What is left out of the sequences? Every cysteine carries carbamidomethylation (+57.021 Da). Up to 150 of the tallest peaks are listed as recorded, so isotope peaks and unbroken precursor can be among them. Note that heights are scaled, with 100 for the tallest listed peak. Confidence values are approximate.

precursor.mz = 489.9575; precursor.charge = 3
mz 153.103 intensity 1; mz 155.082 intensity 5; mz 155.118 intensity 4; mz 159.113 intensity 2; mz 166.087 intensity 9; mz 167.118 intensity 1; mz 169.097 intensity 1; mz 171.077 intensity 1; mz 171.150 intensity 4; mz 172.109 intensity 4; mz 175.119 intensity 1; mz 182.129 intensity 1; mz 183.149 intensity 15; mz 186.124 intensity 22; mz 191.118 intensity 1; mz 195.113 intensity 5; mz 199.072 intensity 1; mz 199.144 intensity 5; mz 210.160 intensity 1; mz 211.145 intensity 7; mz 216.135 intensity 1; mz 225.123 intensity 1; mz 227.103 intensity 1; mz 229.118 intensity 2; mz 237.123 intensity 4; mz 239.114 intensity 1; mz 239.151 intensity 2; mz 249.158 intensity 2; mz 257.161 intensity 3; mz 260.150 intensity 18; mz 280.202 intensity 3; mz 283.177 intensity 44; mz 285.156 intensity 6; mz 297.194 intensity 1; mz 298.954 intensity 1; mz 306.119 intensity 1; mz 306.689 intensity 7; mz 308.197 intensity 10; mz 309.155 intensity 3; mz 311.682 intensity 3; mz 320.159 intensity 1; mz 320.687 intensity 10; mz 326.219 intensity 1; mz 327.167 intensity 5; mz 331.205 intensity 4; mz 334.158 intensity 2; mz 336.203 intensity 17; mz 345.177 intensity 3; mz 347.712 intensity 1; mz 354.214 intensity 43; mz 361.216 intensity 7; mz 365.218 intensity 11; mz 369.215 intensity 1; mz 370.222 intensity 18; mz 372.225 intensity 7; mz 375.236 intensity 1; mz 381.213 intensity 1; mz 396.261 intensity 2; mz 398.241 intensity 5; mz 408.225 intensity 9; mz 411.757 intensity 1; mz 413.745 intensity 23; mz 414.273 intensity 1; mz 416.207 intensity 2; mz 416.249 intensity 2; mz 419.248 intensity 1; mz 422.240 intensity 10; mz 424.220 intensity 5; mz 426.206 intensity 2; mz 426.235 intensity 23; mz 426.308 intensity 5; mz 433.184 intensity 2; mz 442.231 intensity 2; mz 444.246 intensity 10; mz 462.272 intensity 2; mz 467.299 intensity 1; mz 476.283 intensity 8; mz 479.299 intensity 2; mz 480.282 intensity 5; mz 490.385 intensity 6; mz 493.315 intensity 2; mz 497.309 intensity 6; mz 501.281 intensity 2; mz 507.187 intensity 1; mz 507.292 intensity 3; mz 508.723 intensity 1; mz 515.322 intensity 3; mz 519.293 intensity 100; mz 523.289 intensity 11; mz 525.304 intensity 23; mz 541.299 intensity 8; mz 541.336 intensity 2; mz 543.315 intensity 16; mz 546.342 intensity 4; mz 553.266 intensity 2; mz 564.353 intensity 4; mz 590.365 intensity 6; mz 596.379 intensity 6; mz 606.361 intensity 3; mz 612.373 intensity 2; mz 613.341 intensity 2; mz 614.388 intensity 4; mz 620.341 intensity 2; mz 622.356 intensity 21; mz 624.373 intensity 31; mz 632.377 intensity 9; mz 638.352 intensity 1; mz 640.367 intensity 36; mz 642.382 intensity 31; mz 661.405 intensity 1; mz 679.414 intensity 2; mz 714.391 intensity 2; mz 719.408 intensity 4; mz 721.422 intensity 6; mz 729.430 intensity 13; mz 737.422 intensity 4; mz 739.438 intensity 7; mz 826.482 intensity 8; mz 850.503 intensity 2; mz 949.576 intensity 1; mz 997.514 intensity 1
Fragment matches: 166.09 y1; 237.12 y2; 365.22 y3; 422.24 y4; 519.29 y5; 260.15 y5++; 632.38 y6; 729.43 y7; 826.48 y8; 413.75 y8++; 375.24 y11+++; 345.18 b3; 444.25 b4; 543.32 b5; 642.38 b6; 739.44 b7; 370.22 b7++; 949.58 b9; 661.41 y13-NH3++; 199.07 b2-H2O; 327.17 b3-H2O; 426.24 b4-H2O; 525.30 b5-H2O; 624.37 b6-H2O; 721.42 b7-H2O; 361.22 b7-H2O++; 416.25 a4; 515.32 a5; 614.39 a6; 155.08 internal PG; 167.12 internal PP-CO; 171.15 internal VV-CO; 183.15 internal PL-CO; 186.12 internal GK; 195.11 internal PP; 199.14 internal VV; 211.15 internal PL; 216.14 internal SK; 257.16 internal GKA; 283.18 internal PGK; 308.20 internal PPL; 354.21 internal PGKA; 396.26 internal LPGK; 414.27 internal SKVV; 426.31 internal KVVV; 462.27 internal PPLPG; 493.32 internal PLPGK; 564.35 internal PLPGKA; 590.37 internal PPLPGK
Putative peptide: ESKVVVPPLPGKAF
Certainty: 99%
Molecular formula: C70H114N16O18
Theoretical neutral mass: 1466.8497 Da
Intensity explained: 68%
Cleavages seen: 11 of 13
From protein: Sorting nexin-3 (Snx3, O70492)
Location: 84-97
Taxon: Mus musculus

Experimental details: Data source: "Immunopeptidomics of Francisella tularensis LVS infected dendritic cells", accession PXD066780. Proteolytic digestion was not part of the sample preparation. Spectra were acquired on Q Exactive.